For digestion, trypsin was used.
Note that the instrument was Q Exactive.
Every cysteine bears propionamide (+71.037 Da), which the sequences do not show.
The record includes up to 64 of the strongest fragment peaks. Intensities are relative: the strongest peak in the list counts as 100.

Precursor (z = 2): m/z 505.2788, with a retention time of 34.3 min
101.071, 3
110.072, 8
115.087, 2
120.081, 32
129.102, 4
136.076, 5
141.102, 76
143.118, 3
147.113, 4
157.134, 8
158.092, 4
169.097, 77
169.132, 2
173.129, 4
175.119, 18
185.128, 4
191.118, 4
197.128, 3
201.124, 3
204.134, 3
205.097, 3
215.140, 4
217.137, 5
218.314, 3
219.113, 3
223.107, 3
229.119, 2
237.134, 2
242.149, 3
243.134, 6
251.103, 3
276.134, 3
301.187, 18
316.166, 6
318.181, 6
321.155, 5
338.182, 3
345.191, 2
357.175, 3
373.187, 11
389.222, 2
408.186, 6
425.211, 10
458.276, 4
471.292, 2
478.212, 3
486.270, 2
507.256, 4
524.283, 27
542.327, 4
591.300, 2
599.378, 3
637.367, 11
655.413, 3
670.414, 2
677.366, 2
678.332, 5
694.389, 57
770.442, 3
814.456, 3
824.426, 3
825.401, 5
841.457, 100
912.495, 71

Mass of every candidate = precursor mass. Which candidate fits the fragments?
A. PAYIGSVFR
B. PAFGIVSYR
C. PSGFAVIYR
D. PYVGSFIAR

(B)
Count the b and y ions that match: 4 for A, 12 for B, 3 for C and 2 for D.

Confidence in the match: high
Fragment matches:
- y1+ +R, 175.119
- y2+ +Y, 338.182
- y3+ +S, 425.211
- y4+ +V, 524.283
- y5+ +I, 637.367
- y6+ +G, 694.389
- y7+ +F, 841.457
- y8+ +A, 912.495
- b2+ +PA, 169.097
- b3+ +F, 316.166
- b4+ +G, 373.187
- b5+ +I, 486.270
- y1-NH3+, 158.092
- y2-NH3+, 321.155
- y3-NH3+, 408.186
- y4-NH3+, 507.256
- y6-NH3+, 677.366
- y7-NH3+, 824.426
- a2+, 141.102
- a4+, 345.191
- a5+, 458.276
- int(AF-CO), 191.118
- int(FG), 205.097
- int(AF), 219.113
- int(SY-CO), 223.107
- int(SY), 251.103
- int(AFG), 276.134
- int(FGI), 318.181
- imm. F, 120.081
- imm. Y, 136.076